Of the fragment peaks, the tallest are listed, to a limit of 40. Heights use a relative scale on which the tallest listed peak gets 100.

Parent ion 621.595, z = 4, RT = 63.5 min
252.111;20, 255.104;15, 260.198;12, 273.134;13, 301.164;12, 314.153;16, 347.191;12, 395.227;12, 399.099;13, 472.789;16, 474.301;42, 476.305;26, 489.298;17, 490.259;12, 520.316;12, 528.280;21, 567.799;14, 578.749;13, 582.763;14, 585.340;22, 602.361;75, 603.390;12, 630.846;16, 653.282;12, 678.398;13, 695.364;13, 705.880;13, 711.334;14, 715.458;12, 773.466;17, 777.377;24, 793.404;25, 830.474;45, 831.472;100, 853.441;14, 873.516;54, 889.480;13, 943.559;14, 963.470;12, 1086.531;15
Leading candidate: AKLALADLKADNADEATGIQIVSR
Assignment confidence: highly likely
Alternative assignments: none found
Modifications: none | Chemical formula: C106H183N31O37 | Intensity explained: 28% | Bonds covered: 6 of 23 | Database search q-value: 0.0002 | Measured neutral mass: 2482.351 Da | Stretches of unproven order: A1-D14, T17-G18, I21-R24
What each peak is:
mz,ion
474.301,y4
602.361,y5
715.458,y6
873.516,y8
472.789,y9²⁺
705.880,b14²⁺
585.340,y5-NH3

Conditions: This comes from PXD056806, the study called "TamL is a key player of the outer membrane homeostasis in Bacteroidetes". The sample was obtained from Flavobacterium johnsoniae. Recorded for this sample: medium: CYE medium. Digestion protease: trypsin. What were the spectra measured on? timsTOF Pro.